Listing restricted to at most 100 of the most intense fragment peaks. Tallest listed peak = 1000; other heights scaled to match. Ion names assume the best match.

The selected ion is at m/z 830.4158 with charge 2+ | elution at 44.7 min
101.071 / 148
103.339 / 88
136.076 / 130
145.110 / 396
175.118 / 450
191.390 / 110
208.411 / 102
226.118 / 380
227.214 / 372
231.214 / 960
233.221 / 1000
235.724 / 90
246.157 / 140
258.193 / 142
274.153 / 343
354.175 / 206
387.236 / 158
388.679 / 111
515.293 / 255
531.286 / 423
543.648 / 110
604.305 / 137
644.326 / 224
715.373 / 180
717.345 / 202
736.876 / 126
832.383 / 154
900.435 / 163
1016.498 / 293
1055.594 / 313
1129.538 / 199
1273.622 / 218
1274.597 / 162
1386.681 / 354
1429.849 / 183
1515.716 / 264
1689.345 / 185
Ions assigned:
175.118  y1
531.286  y4
717.345  y6
832.383  y7
1016.498  y9
1273.622  y11
1386.681  y12
274.153  b1
387.236  b2
515.293  b3
644.326  b4
715.373  b5
1129.538  b9
246.157  a1
101.071  imm(Q)
145.110  whole tag
Peptide: [iTRAQ4plex]-ELQEALDADIQDR
ID confidence: near certain, 99%
Molecular formula: C66[13C]3H114N19[15N]O27; Mass error: -3.8 ppm; Share of listed intensity explained: 44%; Bonds covered: 9 of 12; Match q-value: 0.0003; From protein: Uncharacterized protein (TRITD_5Av1G160170, A0A9R0XBN3); Neutral mass: 1658.817 Da; Residues whose order the peaks leave open: A8-D9, I10-D12

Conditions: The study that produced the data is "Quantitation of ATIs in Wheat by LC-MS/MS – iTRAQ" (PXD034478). Organisms in this study: Triticum aestivum and Triticum turgidum subsp. durum. Amylase/trypsin inhibitors (ATIs) were silenced in common wheat (Bobwhite, by RNAi) and durum wheat (Svevo, by CRISPR-Cas9 editing), and controls and silenced lines were compared by several LC-MS/MS quantitation approaches. In this iTRAQ dataset each durum or common wheat repetition combined the control cultivar (two channels) and one silenced line (two channels) in a 4-plex, fractionated into 12 high-pH fractions. Sample conditions: material: wholemeal flour (grain); extract: total extractable protein (50% 1-propanol, Tris-HCl, DTT), tryptic peptides; itraq mix: control cultivar (114, 116) and ATI-silenced line (115, 117). Cleaved with trypsin. The spectra were recorded on Q Exactive HF.